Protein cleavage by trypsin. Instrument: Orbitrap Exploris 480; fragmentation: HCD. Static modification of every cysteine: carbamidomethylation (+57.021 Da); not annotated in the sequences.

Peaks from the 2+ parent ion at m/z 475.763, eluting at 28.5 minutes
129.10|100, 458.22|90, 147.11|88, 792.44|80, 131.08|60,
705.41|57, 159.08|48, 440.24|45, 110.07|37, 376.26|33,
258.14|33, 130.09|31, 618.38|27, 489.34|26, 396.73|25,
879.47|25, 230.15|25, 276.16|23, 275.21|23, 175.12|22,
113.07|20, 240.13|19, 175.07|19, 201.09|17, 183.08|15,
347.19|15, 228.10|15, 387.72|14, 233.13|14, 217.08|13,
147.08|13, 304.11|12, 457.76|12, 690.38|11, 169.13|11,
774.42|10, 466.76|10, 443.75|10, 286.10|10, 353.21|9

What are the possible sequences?
ASSSEITKK (99%)

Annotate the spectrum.
129.10: y1-H2O
147.11: y1
792.44: y7
131.08: a2
705.41: y6
159.08: b2
440.24: y8^2+
376.26: y3
130.09: y1-NH3
618.38: y5
489.34: y4
396.73: y7^2+
879.47: y8
230.15: internal TK
275.21: y2
175.07: internal SS
228.10: b3-H2O
387.72: y7-H2O^2+
217.08: internal SE
147.08: internal SS-CO
304.11: internal SSE
466.76: parent-H2O^2+
286.10: internal SSE-H2O
353.21: y6^2+

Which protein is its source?
Kinesin-like protein KIF11 (Kif11, Q6P9P6), residues 856 to 864.

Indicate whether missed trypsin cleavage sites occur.
n = 1; after K8.